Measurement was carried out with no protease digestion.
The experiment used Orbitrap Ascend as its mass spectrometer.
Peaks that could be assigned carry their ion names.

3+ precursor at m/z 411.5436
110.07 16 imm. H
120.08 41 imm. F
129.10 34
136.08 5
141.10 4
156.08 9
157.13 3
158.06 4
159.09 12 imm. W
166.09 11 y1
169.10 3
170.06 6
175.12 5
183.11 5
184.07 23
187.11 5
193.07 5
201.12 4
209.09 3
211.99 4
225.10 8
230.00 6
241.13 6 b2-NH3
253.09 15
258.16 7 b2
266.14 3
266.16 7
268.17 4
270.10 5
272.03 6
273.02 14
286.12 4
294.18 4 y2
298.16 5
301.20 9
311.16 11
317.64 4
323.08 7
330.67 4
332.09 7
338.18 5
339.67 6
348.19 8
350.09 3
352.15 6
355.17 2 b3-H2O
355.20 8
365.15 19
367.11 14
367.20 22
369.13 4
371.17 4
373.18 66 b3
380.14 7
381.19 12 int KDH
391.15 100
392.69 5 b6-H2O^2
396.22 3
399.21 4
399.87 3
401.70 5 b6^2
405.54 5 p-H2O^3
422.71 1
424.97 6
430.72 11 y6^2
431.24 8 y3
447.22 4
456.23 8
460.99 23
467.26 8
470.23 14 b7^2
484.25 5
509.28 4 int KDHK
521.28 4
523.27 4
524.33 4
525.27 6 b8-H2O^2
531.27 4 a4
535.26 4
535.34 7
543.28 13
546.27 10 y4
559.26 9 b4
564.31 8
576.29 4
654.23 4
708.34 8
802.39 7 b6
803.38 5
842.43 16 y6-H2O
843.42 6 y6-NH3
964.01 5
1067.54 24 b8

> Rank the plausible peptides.
TRDWKDHKF
Match probability: 99%